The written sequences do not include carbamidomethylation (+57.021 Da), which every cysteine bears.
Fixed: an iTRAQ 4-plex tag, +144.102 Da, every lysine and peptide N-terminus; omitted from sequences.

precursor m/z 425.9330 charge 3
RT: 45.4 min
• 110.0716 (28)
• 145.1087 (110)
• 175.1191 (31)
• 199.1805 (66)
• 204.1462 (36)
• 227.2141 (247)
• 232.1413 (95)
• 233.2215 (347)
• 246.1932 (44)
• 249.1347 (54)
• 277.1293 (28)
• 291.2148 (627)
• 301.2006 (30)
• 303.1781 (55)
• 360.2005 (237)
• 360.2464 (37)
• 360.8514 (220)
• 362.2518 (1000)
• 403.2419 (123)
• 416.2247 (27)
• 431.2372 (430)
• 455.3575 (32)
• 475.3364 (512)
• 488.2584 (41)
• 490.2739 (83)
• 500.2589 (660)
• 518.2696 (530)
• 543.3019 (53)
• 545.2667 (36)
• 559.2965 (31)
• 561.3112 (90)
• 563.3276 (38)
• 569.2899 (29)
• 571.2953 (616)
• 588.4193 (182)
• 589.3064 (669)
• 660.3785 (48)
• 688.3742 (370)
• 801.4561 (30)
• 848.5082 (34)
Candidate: SAGASAVLLAK
P(correct): 99%
Runners-up: -
Modifications: only the fixed ones; Elemental formula: C51[13C]6H102N14[15N]2O16; Monoisotopic mass: 1274.7802 Da; Precursor mass error: -2.3 ppm; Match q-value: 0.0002; Source protein: Large ribosomal subunit protein uL2 (rplB, Q5F5T0); Residues: 157-167; Species: Neisseria gonorrhoeae; Residues the ladder does not order: none
Fragment annotation: 291.2148 y1; 362.2518 y2; 475.3364 y3; 588.4193 y4; 232.1413 b1; 303.1781 b2; 360.2005 b3; 431.2372 b4; 518.2696 b5; 589.3064 b6; 688.3742 b7; 801.4561 b8; 500.2589 b5-H2O; 571.2953 b6-H2O; 204.1462 a1; 403.2419 a4; 490.2739 a5; 561.3112 a6; 660.3785 a7; 145.1087 tag ion

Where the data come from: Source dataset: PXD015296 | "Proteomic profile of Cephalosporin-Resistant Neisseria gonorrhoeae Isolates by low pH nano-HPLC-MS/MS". The sample was obtained from Neisseria gonorrhoeae. Experimental condition: material: cells; medium: GC agar; time: 20 h growth; extract: whole-cell lysate, tryptic peptides; itraq channels: reference strain ATCC 49226 (114) and three cephalosporin-resistant clinical isolates (115, 116, 117). The peptides come from proteins digested with trypsin. Instrument = Q Exactive.